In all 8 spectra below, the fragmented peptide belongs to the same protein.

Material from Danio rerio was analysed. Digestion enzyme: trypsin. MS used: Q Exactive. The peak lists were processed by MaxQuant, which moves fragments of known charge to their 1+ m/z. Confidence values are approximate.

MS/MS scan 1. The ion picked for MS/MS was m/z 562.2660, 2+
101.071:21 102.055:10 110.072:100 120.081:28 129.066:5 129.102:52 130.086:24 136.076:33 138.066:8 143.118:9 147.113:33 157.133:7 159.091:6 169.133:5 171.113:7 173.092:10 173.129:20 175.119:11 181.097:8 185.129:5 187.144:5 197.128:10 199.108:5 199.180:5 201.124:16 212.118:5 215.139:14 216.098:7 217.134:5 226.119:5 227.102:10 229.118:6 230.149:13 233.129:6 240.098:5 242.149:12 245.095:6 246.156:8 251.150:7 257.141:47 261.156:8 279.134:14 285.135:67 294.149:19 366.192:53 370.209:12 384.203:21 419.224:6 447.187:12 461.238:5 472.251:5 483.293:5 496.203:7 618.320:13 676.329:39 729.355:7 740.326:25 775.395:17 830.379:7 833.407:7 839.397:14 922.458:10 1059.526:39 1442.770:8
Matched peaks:
| m/z | ion |
|---|---|
| 147.11 | y1 |
| 294.15 | y2 |
| 496.20 | y4 |
| 740.33 | y6 |
| 839.40 | y7 |
| 285.14 | b2 |
| 384.20 | b3 |
| 830.38 | b7 |
| 129.10 | y1-H2O |
| 130.09 | y1-NH3 |
| 230.15 | y2-CH4SO |
| 240.10 | y4-NH3++ |
| 676.33 | y6-CH4SO |
| 775.40 | y7-CH4SO |
| 366.19 | b3-H2O |
| 257.14 | a2 |
| 169.13 | int VP-CO |
| 197.13 | int VP |
| 447.19 | int PFSD |
| 110.07 | imm. H |
| 120.08 | imm. F |
Top candidate: HFVPFSDM[Oxidation]K (99%)

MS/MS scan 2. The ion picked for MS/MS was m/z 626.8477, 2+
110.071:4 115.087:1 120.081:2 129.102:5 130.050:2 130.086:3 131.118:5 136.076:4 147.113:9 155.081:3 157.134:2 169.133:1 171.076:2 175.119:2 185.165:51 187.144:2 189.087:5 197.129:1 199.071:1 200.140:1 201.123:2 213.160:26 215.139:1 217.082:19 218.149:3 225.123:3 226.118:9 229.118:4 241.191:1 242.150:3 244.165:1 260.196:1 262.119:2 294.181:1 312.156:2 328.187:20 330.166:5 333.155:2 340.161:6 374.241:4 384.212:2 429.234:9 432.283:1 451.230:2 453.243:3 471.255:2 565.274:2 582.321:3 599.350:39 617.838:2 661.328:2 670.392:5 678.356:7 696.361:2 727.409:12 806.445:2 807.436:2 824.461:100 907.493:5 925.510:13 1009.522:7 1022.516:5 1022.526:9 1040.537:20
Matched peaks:
| m/z | ion |
|---|---|
| 147.11 | y1 |
| 260.20 | y2 |
| 374.24 | y3 |
| 599.35 | y5 |
| 670.39 | y6 |
| 727.41 | y7 |
| 824.46 | y8 |
| 925.51 | y9 |
| 1040.54 | y10 |
| 213.16 | b2 |
| 328.19 | b3 |
| 429.23 | b4 |
| 129.10 | y1-H2O |
| 130.09 | y1-NH3 |
| 582.32 | y5-NH3 |
| 807.44 | y8-NH3 |
| 907.49 | y9-H2O |
| 1022.53 | y10-H2O |
| 185.17 | a2 |
| 617.84 | p-H2O++ |
| 155.08 | int PG |
| 189.09 | int DT-CO |
| 199.07 | int DT-H2O |
| 201.12 | int LD-CO |
| 217.08 | int DT |
| 226.12 | int PQ |
| 229.12 | int LD |
| 312.16 | int LDT-H2O |
| 330.17 | int LDT |
| 340.16 | int PQN |
| 451.23 | int PGAPQ |
| 453.24 | int PQNL |
| 565.27 | int PGAPQN |
Top candidate: VLDTPGAPQNLK (99%)

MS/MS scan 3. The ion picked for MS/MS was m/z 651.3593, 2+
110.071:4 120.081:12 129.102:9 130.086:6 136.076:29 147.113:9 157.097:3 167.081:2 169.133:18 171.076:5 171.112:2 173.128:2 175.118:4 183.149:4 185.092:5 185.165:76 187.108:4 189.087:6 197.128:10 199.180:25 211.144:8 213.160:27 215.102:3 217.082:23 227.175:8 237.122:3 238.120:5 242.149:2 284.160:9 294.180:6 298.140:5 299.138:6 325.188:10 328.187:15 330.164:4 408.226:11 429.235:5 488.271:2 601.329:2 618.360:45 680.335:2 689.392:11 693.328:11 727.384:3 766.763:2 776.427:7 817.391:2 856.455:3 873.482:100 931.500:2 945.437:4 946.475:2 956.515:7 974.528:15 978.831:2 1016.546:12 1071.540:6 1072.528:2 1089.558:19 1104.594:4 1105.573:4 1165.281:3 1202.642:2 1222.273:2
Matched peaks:
| m/z | ion |
|---|---|
| 147.11 | y1 |
| 294.18 | y2 |
| 408.23 | y3 |
| 618.36 | y5 |
| 689.39 | y6 |
| 776.43 | y7 |
| 873.48 | y8 |
| 974.53 | y9 |
| 1089.56 | y10 |
| 1202.64 | y11 |
| 213.16 | b2 |
| 328.19 | b3 |
| 429.24 | b4 |
| 129.10 | y1-H2O |
| 130.09 | y1-NH3 |
| 601.33 | y5-NH3 |
| 856.46 | y8-NH3 |
| 956.52 | y9-H2O |
| 1071.54 | y10-H2O |
| 1072.53 | y10-NH3 |
| 185.17 | a2 |
| 157.10 | int PS-CO |
| 167.08 | int PS-H2O |
| 183.15 | int PL-CO |
| 185.09 | int PS |
| 189.09 | int DT-CO |
| 211.14 | int PL |
| 217.08 | int DT |
| 325.19 | int PLN |
| 330.16 | int LDT |
| 120.08 | imm. F |
Top candidate: VLDTPSAPLNFK (99%)

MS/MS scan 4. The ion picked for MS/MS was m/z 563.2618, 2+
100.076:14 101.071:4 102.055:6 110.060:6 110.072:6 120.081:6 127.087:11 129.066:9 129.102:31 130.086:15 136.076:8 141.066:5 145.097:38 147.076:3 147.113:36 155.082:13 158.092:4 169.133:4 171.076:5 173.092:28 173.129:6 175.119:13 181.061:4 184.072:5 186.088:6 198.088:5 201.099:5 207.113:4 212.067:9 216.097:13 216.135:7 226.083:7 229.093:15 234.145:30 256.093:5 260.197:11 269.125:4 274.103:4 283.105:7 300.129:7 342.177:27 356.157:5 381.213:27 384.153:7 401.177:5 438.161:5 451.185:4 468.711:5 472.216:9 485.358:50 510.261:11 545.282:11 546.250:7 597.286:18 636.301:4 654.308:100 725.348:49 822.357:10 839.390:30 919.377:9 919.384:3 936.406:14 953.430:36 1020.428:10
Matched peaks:
| m/z | ion |
|---|---|
| 147.11 | y1 |
| 234.15 | y2 |
| 381.21 | y3 |
| 510.26 | y4 |
| 597.29 | y5 |
| 654.31 | y6 |
| 725.35 | y7 |
| 839.39 | y8 |
| 953.43 | y9 |
| 173.09 | b2 |
| 401.18 | b4 |
| 472.22 | b5 |
| 129.10 | y1-H2O |
| 130.09 | y1-NH3 |
| 216.14 | y2-H2O |
| 636.30 | y6-H2O |
| 822.36 | y8-NH3 |
| 936.41 | y9-NH3 |
| 468.71 | y9-NH3++ |
| 155.08 | b2-H2O |
| 269.13 | b3-H2O |
| 384.15 | b4-NH3 |
| 145.10 | a2 |
| 101.07 | int AG-CO |
| 129.07 | int AG |
| 158.09 | int NA-CO |
| 186.09 | int NA |
| 198.09 | int TN-H2O |
| 201.10 | int NN-CO |
| 216.10 | int TN |
| 229.09 | int NN |
| 256.09 | int GSE-H2O |
| 274.10 | int GSE |
| 300.13 | int NNA |
| 451.19 | int SEFS |
| 102.06 | imm. E |
| 120.08 | imm. F |
Top candidate: ATNNAGSEFSK (99%)

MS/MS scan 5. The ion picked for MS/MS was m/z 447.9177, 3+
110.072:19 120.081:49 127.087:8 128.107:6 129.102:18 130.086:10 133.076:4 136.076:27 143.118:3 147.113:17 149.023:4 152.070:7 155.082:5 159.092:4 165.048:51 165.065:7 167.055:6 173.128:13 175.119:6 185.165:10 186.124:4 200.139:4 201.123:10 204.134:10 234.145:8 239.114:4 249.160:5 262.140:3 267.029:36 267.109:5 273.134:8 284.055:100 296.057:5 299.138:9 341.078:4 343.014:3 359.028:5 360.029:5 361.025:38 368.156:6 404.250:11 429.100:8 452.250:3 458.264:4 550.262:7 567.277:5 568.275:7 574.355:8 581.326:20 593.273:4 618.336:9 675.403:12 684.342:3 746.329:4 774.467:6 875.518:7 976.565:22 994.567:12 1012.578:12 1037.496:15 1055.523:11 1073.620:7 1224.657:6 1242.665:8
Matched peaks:
| m/z | ion |
|---|---|
| 147.11 | y1 |
| 204.13 | y2 |
| 404.25 | y4 |
| 574.36 | y6 |
| 675.40 | y7 |
| 774.47 | y8 |
| 875.52 | y9 |
| 1012.58 | y10 |
| 1242.67 | y12 |
| 201.12 | b2 |
| 568.28 | b5 |
| 129.10 | y1-H2O |
| 130.09 | y1-NH3 |
| 186.12 | y2-H2O |
| 994.57 | y10-H2O |
| 1224.66 | y12-H2O |
| 550.26 | b5-H2O |
| 173.13 | a2 |
| 368.16 | int TEH |
| 110.07 | imm. H |
Top candidate: VTEHTVTGLLSGK (99%)

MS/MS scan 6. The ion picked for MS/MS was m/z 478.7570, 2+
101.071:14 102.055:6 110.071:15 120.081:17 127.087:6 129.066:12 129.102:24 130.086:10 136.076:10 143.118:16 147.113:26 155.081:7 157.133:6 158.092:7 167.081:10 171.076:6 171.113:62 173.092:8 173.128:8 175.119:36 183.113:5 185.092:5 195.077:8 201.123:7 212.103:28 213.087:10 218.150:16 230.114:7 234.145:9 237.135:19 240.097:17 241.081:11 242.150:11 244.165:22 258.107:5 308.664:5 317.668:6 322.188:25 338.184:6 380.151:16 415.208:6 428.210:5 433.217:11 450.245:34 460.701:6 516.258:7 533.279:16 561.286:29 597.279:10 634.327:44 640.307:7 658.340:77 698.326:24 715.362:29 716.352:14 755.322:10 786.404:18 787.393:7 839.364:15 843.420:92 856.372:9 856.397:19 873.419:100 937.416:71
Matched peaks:
| m/z | ion |
|---|---|
| 147.11 | y1 |
| 234.15 | y2 |
| 561.29 | y5 |
| 658.34 | y6 |
| 715.36 | y7 |
| 786.40 | y8 |
| 843.42 | y9 |
| 171.11 | b2 |
| 242.15 | b3 |
| 129.10 | y1-H2O |
| 130.09 | y1-NH3 |
| 143.12 | a2 |
| 102.06 | imm. E |
Top candidate: IGAGPPTESK (99%)

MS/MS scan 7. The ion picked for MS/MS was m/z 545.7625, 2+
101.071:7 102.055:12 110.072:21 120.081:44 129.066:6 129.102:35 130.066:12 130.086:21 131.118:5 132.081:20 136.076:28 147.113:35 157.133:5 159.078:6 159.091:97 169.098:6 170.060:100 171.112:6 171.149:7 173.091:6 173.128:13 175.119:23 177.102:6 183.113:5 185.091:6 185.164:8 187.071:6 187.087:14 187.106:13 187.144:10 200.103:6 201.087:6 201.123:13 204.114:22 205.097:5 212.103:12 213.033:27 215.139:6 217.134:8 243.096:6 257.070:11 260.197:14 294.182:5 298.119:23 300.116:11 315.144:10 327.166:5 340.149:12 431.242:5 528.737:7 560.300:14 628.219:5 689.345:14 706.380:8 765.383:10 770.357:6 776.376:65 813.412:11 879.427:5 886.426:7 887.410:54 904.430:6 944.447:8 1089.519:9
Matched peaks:
| m/z | ion |
|---|---|
| 147.11 | y1 |
| 260.20 | y2 |
| 560.30 | y5 |
| 689.35 | y6 |
| 776.38 | y7 |
| 904.43 | y8 |
| 315.14 | b2 |
| 129.10 | y1-H2O |
| 130.09 | y1-NH3 |
| 886.43 | y8-H2O |
| 887.41 | y8-NH3 |
| 298.12 | b2-NH3 |
| 101.07 | imm. Q |
| 102.06 | imm. E |
| 159.09 | imm. W |
Top candidate: WQSEGNELK (99%)

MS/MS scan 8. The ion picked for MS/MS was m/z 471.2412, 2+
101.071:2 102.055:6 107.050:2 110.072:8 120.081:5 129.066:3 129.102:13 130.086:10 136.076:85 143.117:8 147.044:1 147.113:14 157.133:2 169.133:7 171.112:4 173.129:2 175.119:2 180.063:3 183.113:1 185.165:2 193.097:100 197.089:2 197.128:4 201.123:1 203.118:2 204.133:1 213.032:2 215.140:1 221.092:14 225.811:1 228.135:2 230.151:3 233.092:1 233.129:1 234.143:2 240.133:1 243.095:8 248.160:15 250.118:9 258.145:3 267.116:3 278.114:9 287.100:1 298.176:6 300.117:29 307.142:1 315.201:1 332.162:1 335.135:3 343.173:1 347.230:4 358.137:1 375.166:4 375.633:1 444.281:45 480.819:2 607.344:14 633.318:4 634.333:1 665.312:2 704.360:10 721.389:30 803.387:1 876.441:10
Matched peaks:
| m/z | ion |
|---|---|
| 147.11 | y1 |
| 248.16 | y2 |
| 347.23 | y3 |
| 444.28 | y4 |
| 607.34 | y5 |
| 721.39 | y6 |
| 221.09 | b2 |
| 335.14 | b3 |
| 129.10 | y1-H2O |
| 130.09 | y1-NH3 |
| 230.15 | y2-H2O |
| 704.36 | y6-NH3 |
| 193.10 | a2 |
| 307.14 | a3 |
| 169.13 | int PV-CO |
| 173.13 | int VT-CO |
| 183.11 | int VT-H2O |
| 197.13 | int PV |
| 201.12 | int VT |
| 250.12 | int YN-CO |
| 278.11 | int YN |
| 298.18 | int PVT |
| 375.17 | int NYP |
| 136.08 | imm. Y |
Top candidate: GYNYPVTK (99%)

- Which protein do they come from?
  Titin isoform X1 (ttn.1, A0AC58GHJ4).